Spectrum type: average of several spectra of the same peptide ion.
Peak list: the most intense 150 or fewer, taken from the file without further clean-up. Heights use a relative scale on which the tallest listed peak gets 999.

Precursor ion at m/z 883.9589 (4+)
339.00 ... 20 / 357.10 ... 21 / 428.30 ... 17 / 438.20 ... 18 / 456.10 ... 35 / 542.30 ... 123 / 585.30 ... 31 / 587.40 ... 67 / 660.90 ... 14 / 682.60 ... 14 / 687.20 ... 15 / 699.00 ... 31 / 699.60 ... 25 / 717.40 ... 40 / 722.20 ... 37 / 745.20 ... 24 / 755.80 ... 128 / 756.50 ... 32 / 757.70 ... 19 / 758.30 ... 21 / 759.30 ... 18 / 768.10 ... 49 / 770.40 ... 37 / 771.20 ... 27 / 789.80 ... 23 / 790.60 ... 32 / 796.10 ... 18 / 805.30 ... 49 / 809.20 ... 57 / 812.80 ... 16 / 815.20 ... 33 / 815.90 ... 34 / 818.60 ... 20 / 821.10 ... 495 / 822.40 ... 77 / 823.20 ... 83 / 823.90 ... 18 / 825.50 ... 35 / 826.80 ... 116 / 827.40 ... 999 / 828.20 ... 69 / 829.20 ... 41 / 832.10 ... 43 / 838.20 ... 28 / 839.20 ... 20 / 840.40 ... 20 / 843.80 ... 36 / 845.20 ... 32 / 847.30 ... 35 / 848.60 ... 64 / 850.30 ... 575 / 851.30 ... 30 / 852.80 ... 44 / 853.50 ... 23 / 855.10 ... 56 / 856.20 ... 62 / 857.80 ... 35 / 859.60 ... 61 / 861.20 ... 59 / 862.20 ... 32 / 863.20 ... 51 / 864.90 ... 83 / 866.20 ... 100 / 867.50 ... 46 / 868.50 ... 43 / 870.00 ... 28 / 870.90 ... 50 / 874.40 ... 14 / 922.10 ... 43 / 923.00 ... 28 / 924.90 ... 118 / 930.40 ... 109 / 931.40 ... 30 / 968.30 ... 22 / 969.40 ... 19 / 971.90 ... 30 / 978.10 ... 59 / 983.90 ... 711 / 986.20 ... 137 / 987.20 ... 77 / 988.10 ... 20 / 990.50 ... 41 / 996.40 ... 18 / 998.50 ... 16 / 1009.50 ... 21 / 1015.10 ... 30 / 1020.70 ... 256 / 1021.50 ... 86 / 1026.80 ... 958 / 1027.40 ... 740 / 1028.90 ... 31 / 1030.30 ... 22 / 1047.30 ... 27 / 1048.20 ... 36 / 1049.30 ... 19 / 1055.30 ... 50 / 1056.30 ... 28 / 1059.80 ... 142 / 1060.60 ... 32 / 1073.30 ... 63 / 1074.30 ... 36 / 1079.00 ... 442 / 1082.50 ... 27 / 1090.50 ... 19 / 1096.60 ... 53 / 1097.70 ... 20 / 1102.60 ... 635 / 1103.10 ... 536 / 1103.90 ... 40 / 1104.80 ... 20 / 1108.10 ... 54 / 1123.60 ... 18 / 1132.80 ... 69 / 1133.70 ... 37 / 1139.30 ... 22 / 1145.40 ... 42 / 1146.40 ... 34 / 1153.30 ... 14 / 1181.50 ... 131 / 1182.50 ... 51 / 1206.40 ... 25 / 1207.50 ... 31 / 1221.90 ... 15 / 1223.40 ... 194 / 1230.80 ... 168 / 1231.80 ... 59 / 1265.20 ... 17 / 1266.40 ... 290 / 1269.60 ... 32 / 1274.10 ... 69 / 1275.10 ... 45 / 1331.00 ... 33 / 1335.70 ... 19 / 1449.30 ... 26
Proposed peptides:
1. VEAGVEC(cam)QLSPVGLNHSAALMTGPKPEGLTSVGVK: high, 99%
Modified residues: carbamidomethylation on C7 | Elemental formula: C152H254N42O50S2 | Monoisotopic mass: 3531.8065 Da | Intensity explained: 36% | Bond coverage: 9 of 34 | From protein: Probable mitochondrial import receptor subunit tom40 (tom40, O13656) | Location: 236-270 | Protein's organism: Schizosaccharomyces pombe | Stretches of unproven order: V1-E2, Q8-S10, P11-V12, G13-A18, A19-K35
Interpreted peaks: y23³⁺ at 755.80, y25²⁺ at 1230.80, y25³⁺ at 821.10, y28³⁺ at 930.40, y29³⁺ at 983.90, y30³⁺ at 1026.80, y31³⁺ at 1059.80, y32³⁺ at 1079.00, y33³⁺ at 1102.60, b4 at 357.10, b5 at 456.10, b6 at 585.30, b7 at 745.20, b12 at 1269.60, b18²⁺ at 924.90, y30-H2O³⁺ at 1020.70

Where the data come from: Sample species: Schizosaccharomyces pombe. Peptides were fragmented with CID. Fragment m/z values are accurate only to about 0.5.